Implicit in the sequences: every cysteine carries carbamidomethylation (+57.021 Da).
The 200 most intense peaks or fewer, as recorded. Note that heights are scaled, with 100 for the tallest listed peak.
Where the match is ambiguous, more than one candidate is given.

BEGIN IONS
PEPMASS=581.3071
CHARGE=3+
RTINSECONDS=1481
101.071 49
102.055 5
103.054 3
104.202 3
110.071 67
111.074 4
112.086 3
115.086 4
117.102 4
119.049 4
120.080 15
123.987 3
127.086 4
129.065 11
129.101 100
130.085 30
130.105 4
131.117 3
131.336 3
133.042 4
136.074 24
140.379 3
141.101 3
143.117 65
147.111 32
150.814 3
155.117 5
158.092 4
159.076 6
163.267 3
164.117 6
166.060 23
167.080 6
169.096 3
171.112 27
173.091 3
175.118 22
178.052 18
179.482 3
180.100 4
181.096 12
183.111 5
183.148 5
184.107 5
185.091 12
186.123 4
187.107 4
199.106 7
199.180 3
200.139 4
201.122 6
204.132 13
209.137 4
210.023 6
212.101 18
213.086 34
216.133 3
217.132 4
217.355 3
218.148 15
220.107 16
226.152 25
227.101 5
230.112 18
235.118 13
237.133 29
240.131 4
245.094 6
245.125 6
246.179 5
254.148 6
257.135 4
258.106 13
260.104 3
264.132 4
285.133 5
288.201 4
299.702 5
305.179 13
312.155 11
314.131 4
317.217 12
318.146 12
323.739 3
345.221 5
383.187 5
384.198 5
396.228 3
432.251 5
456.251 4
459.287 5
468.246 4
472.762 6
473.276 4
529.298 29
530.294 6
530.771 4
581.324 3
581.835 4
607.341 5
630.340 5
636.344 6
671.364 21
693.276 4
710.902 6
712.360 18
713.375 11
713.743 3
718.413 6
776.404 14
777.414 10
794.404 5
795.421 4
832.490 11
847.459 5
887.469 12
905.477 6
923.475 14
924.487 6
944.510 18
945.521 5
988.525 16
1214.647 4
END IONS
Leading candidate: GLM(+15.99)PNPKTGTVTPDVAK (confidence 0.99)
Modifications: oxidation on M3; Molecular formula: C75H128N20O25S; Monoisotopic mass: 1740.9080 Da; Precursor mass error: -4.9 ppm; Matched intensity: 31%; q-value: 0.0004; Protein match: Large ribosomal subunit protein uL1 (rplA, P48950); Position in protein: 135-151; Measured neutral mass: 1740.899 Da
Fragment annotation: 147.111: y1, 218.148: y2, 317.217: y3, 432.251: y4, 529.298: y5, 630.340: y6, 887.469: y9, 988.525: y10, 607.341: y12²⁺, 171.112: b2, 318.146: b3, 129.101: y1-H2O, 130.085: y1-NH3, 200.139: y2-H2O, 201.122: y2-NH3, 254.148: b3-CH4SO, 143.117: a2, 312.155: internal PDV, 314.131: internal TPD, 383.187: internal PDVA, 130.105: y1-H2O iso1

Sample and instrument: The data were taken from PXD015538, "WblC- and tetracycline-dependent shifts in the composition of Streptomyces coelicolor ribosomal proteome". The analysed material came from Streptomyces coelicolor A3(2). The study tests whether the antibiotic-responsive transcription factor WblC (WhiB7) changes the protein composition of ribosomes during tetracycline stress in Streptomyces coelicolor. 70S ribosome fractions from untreated wild type, tetracycline-treated wild type and tetracycline-treated ΔwblC cells were compared by label-free quantitative proteomics. Recorded for this sample: strain: A3(2); material: 70S ribosome fraction; genotype: wblC deletion mutant; treatment: tetracycline; dose: 0.25 µg/ml; time: 2 h. Enzyme used for proteolysis: trypsin. Fragmentation was carried out by HCD, with Q Exactive as the instrument.